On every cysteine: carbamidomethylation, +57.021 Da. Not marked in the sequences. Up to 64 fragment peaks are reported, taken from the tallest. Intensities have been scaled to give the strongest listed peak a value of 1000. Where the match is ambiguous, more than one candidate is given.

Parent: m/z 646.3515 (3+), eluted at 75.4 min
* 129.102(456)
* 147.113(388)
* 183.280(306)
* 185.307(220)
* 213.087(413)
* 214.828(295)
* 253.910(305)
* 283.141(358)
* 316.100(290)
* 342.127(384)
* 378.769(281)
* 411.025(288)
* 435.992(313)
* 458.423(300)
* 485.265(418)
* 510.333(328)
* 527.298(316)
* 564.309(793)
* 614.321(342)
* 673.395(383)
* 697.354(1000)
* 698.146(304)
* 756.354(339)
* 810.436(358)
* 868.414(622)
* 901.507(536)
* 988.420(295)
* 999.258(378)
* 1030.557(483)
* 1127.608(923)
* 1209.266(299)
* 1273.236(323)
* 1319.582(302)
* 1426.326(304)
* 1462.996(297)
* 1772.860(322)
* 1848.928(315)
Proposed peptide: (fo)-SKGLAPDLPEDLYHLIK (0.75) or S(fo)KGLAPDLPEDLYHLIK (0.10) or none of these (0.15)
Same sequence; the site is what is uncertain.
From protein: Small ribosomal subunit protein uS15 (Rps13, P62301)
Protein positions: 77-93
Taxon: Mus musculus
Measured neutral mass: 1936.033 Da
Peak labels under the best match:
697.354 → b7
1127.608 → y9
564.309 → y9²⁺
901.507 → y7
1030.557 → y8
129.102 → y1-H2O
485.265 → b5
213.087 → int. PD
147.113 → y1
342.127 → int. PED
673.395 → y5
283.141 → b3-H2O
810.436 → b8
510.333 → y4
527.298 → int. LYHL

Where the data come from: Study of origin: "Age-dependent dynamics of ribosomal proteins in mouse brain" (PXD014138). Source organism: Mus musculus. Enzymatic digestion was performed using trypsin. Instrument | Orbitrap Fusion.